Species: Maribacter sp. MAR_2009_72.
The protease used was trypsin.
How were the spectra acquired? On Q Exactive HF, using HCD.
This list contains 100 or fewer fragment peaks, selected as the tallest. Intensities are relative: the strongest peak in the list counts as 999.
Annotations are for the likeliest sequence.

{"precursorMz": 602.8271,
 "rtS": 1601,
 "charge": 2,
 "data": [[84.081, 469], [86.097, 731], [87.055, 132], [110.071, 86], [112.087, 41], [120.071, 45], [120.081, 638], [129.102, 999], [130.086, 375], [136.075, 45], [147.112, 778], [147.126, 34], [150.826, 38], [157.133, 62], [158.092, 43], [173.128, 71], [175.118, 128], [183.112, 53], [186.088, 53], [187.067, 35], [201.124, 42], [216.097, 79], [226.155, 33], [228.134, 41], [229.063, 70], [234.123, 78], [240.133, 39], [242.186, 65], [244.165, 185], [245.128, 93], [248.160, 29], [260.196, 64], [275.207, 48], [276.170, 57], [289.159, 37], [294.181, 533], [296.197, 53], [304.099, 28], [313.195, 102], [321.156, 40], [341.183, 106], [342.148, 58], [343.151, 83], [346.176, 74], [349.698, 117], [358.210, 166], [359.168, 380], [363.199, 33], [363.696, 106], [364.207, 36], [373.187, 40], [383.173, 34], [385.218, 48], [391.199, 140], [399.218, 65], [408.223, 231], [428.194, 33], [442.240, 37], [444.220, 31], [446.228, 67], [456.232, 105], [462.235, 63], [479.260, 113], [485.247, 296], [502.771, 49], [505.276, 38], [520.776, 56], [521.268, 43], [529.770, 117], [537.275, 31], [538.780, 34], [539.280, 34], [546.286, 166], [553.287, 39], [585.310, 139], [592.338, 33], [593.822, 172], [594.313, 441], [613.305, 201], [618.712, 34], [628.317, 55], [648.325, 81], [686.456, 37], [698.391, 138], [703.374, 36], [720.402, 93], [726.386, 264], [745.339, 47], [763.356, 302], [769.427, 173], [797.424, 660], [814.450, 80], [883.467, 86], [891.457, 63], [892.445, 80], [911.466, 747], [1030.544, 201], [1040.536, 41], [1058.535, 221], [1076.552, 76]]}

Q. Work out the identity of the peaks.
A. 84.081 is K-17 immonium; 86.097 is L/I immonium; 87.055 is N immonium; 112.087 is R-17 immonium; 120.081 is F immonium; 129.102 is a2; 130.086 is y1-17; 147.112 is y1; 158.092 is int. AN-28; 186.088 is int. AN; 234.123 is b5-18^2; 276.170 is y2-18; 294.181 is y2; 313.195 is b3; 363.696 is b7^2; 391.199 is y3-17; 399.218 is b8^2; 408.223 is y3; 456.232 is b9^2; 462.235 is y4-17; 479.260 is y4; 485.247 is b5; 529.770 is b10^2; 553.287 is y10^2; 585.310 is a6; 592.338 is y5; 593.822 is p-18^2; 594.313 is p-17^2; 613.305 is b6; 698.391 is a7; 703.374 is y6-17; 720.402 is y6; 726.386 is b7; 769.427 is a8; 797.424 is b8; 883.467 is a9; 892.445 is y8; 911.466 is b9; 1030.544 is y9-18; 1040.536 is b10-18; 1058.535 is b10

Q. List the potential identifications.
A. VGRGDQLANFK
Probability: 0.99

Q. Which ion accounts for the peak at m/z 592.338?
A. m/z 592.338 is identified as y5, representing the last 5 residues (LANFK), charge 1+.

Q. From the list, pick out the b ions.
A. b3, b5, b6, b7, b8, b9 and b10.